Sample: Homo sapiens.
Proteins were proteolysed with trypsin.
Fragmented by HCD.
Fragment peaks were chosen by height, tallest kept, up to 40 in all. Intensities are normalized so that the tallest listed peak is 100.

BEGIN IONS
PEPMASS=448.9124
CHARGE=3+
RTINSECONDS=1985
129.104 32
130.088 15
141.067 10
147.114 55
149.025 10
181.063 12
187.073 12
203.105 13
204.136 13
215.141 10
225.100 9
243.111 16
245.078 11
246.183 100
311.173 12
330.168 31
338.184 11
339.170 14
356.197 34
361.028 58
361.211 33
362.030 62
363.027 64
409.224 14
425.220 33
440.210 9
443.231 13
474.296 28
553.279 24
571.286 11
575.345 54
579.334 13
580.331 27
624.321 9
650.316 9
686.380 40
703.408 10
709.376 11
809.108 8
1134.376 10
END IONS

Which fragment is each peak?
mz,ion
147.11,y1
246.18,y2
361.21,y3
474.30,y4
575.35,y5
703.41,y6
243.11,b2
356.20,b3
443.23,b4
571.29,b5
129.10,y1-H2O
130.09,y1-NH3
686.38,y6-NH3
225.10,b2-H2O
338.18,b3-H2O
339.17,b3-NH3
425.22,b4-H2O
553.28,b5-H2O
624.32,b6-H2O
215.14,internal-TL
330.17,internal-TLD

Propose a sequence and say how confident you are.
QNLSQAQTLDVK (secure, 99%)

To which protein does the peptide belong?
Transmembrane protein 180 (MFSD13A, Q14CX5), residues 504 to 515.